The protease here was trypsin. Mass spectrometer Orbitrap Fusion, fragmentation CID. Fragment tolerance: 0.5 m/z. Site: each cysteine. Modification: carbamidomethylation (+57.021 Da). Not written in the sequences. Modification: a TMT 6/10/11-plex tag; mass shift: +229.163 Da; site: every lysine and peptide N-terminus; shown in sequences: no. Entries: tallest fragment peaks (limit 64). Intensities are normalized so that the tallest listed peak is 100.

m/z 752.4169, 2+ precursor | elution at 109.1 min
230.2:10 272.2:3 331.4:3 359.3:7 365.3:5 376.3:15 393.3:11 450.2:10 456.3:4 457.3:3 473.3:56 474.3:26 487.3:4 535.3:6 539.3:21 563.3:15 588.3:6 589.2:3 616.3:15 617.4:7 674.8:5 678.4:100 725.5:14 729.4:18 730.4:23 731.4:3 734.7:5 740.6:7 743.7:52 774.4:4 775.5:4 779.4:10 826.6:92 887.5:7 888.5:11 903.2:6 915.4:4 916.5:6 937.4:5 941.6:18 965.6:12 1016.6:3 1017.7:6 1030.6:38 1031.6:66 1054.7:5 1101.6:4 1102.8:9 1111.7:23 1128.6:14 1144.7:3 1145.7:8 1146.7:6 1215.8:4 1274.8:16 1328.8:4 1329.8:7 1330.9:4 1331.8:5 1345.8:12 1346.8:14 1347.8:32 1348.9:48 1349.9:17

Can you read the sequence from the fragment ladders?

At charge 2+, a precursor m/z of 752.4169 gives a neutral mass of 1502.819 Da.

y ions read from the C-terminal end; the starting point is water plus a proton (19.018):
y1 376.3: +357.3 = K(+229.16)
y2 539.3: +163.0 = Y
y3 725.5: +186.2 = W
y4 826.6: +101.1 = T
y5 941.6: +115.0 = D
y6 1054.7: +113.1 = L/I
y7 1111.7: +57.0 = G
From the last y ion up to MH+: 392.1 = Y with the terminal +229.16

b series, reading in from the N-terminus, initial value a proton (1.007):
b1 393.3: +392.3 = Y with the terminal +229.16
b2 450.2: +56.9 = G
b3 563.3: +113.1 = L/I
b4 678.4: +115.1 = D
b5 779.4: +101.0 = T
b6 965.6: +186.2 = W
b7 1128.6: +163.0 = Y
Gap from the last b ion to MH+ - H2O: 357.2 = K(+229.16)

Matched peptide: YGLDTWYK. Calculated mass: 1502.818 Da. The masses do not tell L from I, so that choice is not read from the ladders.

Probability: 99%
Assigned peaks: 376.3 -> y1 +K, 539.3 -> y2 +Y, 725.5 -> y3 +W, 826.6 -> y4 +T, 941.6 -> y5 +D, 1054.7 -> y6 +L, 1111.7 -> y7 +G, 393.3 -> b1 +Y, 450.2 -> b2 +G, 563.3 -> b3 +L, 678.4 -> b4 +D, 779.4 -> b5 +T, 965.6 -> b6 +W, 1128.6 -> b7 +Y, 359.3 -> y1-NH3, 365.3 -> a1, 535.3 -> a3, 743.7 -> precursor-H2O^2